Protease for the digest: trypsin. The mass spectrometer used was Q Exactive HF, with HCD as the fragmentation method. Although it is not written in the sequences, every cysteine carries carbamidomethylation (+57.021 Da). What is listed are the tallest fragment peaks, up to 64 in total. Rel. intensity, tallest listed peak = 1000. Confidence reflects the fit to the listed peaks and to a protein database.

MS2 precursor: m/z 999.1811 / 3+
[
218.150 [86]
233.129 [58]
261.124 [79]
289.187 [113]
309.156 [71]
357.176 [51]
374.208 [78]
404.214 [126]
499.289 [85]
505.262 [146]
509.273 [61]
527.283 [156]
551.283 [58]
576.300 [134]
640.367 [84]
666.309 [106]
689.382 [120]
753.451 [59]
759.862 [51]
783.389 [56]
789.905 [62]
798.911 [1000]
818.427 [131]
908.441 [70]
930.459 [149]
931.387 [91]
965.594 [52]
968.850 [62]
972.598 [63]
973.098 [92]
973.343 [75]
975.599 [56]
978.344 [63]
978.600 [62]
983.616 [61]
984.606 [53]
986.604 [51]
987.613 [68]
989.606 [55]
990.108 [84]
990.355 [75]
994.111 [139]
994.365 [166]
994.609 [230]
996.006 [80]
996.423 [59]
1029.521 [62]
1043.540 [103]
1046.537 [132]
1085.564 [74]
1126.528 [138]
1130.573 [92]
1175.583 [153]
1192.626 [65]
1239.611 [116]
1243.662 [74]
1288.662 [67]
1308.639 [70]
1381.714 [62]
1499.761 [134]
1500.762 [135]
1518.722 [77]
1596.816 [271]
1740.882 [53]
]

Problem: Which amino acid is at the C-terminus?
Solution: Residue: lysine (K).

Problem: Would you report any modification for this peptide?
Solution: Yes. Reportable: deamidation on N27.

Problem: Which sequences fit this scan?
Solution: GLADGIILSGWATGSPPNLEDLELATN[Deamidated]AAK
Estimated probability: 0.99

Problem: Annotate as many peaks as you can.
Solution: 218.15 y2; 289.19 y3; 309.16 internal PPN; 357.18 b4; 404.21 y4; 499.29 a6; 505.26 y5; 509.27 b6-H2O; 527.28 b6; 551.28 internal PPNLE; 576.30 y6; 640.37 b7; 666.31 internal PPNLED; 689.38 y7; 753.45 b8; 789.91 y15-H2O 2+; 798.91 y15 2+; 818.43 y8; 1046.54 y10; 1175.58 y11; 1288.66 y12; 1381.71 b15-H2O; 1499.76 y14; 1500.76 y14 isotope; 1596.82 y15; 1740.88 y17

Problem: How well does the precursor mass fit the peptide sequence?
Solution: Referenced to the computed m/z of 999.1801, the error is +1.0 ppm.